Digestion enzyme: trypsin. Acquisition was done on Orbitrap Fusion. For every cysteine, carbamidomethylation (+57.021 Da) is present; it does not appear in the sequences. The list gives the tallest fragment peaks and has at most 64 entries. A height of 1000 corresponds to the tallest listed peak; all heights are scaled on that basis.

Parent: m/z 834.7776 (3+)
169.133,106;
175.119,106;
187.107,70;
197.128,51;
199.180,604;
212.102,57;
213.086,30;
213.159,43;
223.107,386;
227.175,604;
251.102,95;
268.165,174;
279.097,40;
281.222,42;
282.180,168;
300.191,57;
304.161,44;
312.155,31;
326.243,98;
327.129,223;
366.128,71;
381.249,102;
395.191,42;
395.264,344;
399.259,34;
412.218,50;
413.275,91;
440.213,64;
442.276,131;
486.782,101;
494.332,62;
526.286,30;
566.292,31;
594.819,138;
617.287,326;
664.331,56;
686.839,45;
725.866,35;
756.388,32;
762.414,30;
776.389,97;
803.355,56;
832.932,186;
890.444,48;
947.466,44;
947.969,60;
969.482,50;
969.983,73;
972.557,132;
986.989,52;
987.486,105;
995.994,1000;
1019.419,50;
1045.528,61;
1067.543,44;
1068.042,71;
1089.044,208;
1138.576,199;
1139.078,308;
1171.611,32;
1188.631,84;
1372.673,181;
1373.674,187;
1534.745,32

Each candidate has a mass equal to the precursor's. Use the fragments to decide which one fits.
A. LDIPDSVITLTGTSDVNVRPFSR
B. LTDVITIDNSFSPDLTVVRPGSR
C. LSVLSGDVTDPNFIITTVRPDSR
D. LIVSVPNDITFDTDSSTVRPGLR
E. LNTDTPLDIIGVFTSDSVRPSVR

Option D: LIVSVPNDITFDTDSSTVRPGLR. b and y ion matches: 1 for A, 1 for B, 5 for C, 18 for D and 1 for E.

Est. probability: 99%
Assigned peaks: y1 (175.119), y4 (442.276), y9 (972.557), y9^2 (486.782), y11 (1188.631), y11^2 (594.819), y13^2 (725.866), y14^2 (776.389), y15^2 (832.932), y16^2 (890.444), y17^2 (947.466), y18^2 (995.994), y19^2 (1045.528), y20^2 (1089.044), y21^2 (1138.576), b2 (227.175), b3 (326.243), b4 (413.275), y11-NH3 (1171.611), y14-NH3 (1534.745), y18-H2O^2 (986.989), y18-NH3^2 (987.486), b4-H2O (395.264), b5-H2O (494.332), a2 (199.180), internal VP-CO (169.133), internal VS (187.107), internal VP (197.128), internal PN (212.102), internal IV (213.159), internal PGL (268.165), internal IVS-H2O (282.180), internal IVS (300.191), internal PND (327.129), internal IVSV (399.259), internal PNDI (440.213), y17^2+i (947.969), y21^2+i (1139.078)